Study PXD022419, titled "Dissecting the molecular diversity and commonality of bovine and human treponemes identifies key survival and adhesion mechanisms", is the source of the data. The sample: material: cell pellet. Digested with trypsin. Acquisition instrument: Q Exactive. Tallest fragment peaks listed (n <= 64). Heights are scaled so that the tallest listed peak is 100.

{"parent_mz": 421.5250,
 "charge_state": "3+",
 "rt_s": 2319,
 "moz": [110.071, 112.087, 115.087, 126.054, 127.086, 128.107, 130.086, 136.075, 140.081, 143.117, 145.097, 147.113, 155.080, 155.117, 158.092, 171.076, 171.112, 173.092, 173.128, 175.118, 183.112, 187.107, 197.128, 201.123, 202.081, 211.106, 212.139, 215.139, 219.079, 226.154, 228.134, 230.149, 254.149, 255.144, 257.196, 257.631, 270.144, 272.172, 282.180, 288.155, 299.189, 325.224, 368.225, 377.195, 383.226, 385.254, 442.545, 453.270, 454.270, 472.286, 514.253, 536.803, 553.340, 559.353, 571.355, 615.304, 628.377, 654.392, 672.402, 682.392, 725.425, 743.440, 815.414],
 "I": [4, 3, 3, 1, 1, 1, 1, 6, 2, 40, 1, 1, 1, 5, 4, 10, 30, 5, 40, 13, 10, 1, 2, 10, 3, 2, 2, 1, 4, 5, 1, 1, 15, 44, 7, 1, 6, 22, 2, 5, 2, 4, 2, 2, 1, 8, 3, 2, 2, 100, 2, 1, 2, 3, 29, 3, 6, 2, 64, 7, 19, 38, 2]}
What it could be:
* DMSNSLTHAMR (0.90)
Mods: none | Explained intensity: 6% | Bond coverage: 5 of 10 | Protein: Methyl-accepting chemotaxis protein (HMPREF9195_01424, A0AA87NLM5) | Location: 595-605 | Measured neutral mass: 1261.553 Da
Peak labels: 110.07 = imm(H), 112.09 = imm(R-NH3), 158.09 = y1-NH3, 175.12 = y1, 219.08 = a2, 257.63 = y4^2+, 377.20 = y3, 514.25 = y4, 615.30 = y5, 815.41 = y7
Probable second peptide in the scan: VATVSLPR, charge 2, m/z 421.76; its peaks: 171.11 = b2, 272.17 = y2, 385.25 = y3, 472.29 = y4, 571.36 = y5, 672.40 = y6, 743.44 = y7